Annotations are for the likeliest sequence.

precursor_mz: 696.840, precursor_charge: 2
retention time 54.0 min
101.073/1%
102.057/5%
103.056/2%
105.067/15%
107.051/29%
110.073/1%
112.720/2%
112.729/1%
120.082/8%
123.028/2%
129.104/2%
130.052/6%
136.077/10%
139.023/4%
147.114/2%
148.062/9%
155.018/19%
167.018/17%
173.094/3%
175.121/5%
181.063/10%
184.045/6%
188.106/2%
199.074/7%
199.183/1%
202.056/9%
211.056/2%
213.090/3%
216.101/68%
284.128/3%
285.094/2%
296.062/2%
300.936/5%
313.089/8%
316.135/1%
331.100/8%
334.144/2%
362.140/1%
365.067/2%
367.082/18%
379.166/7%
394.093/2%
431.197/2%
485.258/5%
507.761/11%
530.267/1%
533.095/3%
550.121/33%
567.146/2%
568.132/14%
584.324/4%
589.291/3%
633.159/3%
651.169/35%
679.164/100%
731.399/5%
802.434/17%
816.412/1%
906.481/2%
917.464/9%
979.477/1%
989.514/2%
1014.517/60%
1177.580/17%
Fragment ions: [(175.121, "y1 +R"), (485.258, "y3 +FY"), (584.324, "y4 +V"), (731.399, "y5 +F"), (802.434, "y6 +A"), (917.464, "y7 +D"), (1014.517, "y8 +P"), (507.761, "y8(2+)"), (1177.580, "y9 +Y"), (589.291, "y9(2+)"), (216.101, "b2 +SQ"), (379.166, "b3 +Y"), (199.074, "b2-NH3"), (362.140, "b3-NH3"), (188.106, "a2"), (284.128, "internal PDA"), (334.144, "internal DAF"), (431.197, "internal PDAF"), (530.267, "internal PDAFV"), (101.073, "immonium Q"), (120.082, "immonium F"), (136.077, "immonium Y")]
Top candidate: SQYPDAFVFYR
Estimated probability: 99%
Modifications: none; Formula: C67H89N15O18; Theoretical neutral mass: 1391.6510 Da; Share of listed intensity explained: 39%; Bonds covered: 8 of 10; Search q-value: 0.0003; Order not shown by the fragments: S1-Q2, F9-Y10

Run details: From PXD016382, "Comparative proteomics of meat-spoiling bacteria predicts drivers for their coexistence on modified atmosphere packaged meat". Recorded for this sample: material: bacterial cells; medium: meat simulation medium; time: exponential growth phase. The sample was digested using trypsin. The mass spectrometer used was Q Exactive HF-X, with HCD as the fragmentation method.